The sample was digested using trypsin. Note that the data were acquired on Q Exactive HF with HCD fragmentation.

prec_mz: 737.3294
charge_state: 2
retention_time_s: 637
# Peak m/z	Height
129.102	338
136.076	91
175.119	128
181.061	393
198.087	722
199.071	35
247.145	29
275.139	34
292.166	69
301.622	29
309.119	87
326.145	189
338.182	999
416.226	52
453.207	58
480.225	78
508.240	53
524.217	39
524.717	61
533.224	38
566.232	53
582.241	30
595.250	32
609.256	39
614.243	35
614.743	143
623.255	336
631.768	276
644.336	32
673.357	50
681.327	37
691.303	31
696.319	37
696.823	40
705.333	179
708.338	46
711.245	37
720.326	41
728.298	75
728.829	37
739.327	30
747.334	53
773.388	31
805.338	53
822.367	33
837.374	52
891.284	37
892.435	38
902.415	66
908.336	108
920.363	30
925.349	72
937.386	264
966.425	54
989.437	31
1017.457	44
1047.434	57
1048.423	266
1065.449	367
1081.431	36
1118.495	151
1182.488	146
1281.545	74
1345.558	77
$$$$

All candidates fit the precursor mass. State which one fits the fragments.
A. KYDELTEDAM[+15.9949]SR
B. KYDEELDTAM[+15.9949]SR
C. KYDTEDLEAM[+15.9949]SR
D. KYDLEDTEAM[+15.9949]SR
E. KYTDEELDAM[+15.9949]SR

Candidate E: KYTDEELDAM[+15.9949]SR. Match counts for b and y ions: 6 for A, 5 for B, 9 for C, 6 for D and 11 for E.

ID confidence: 99%
Peaks accounted for: 705.333: p-CH4SO++, 1118.495: y10-CH4SO, 1182.488: y10, 175.119: y1, 136.076: imm Y, 480.225: y4, 1345.558: y11, 1281.545: b11-H2O, 292.166: b2, 966.425: y8, 508.240: b4, 416.226: y4-CH4SO, 837.374: y7, 708.338: y6, 1081.431: y9, 275.139: b2-NH3, 595.250: y5, 644.336: y6-CH4SO, 691.303: y6-NH3